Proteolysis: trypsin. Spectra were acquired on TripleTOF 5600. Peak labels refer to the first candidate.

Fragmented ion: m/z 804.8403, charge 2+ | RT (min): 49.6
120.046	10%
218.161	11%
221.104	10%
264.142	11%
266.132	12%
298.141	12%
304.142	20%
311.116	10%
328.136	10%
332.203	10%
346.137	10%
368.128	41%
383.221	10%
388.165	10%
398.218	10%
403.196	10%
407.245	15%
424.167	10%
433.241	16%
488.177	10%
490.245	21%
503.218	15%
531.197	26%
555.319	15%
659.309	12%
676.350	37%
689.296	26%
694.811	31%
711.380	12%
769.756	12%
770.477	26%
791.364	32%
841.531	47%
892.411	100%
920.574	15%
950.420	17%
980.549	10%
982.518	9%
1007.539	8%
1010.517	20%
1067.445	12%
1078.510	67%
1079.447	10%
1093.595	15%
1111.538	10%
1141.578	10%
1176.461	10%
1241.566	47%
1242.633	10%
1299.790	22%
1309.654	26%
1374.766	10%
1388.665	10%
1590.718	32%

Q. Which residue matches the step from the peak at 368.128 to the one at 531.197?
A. Peak-to-peak difference 163.069; matches tyrosine (Y), residue mass 163.063.

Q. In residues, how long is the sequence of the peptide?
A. Length: 13 residues.

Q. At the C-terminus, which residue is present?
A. Lysine, written K.

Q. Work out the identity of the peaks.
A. y4 at 433.241, y6 at 676.350, y7 at 791.364, y8 at 892.411, y9 at 1078.510, y10 at 1241.566, y11^2 at 694.811, b3 at 368.128, b4 at 531.197, b9 at 1176.461, y6-17 at 659.309

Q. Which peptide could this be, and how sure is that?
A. GYM[Oxidation]YWTDWGTNAK
P(correct): 0.99

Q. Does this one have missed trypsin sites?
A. No.

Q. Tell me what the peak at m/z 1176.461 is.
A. The ion b9 gives the peak at m/z 1176.461; it corresponds to the first 9 residues (GYMYWTDWG), charge 1+.

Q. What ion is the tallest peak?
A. That peak, m/z 892.411, is y8: the last 8 residues (TDWGTNAK), charge 1+.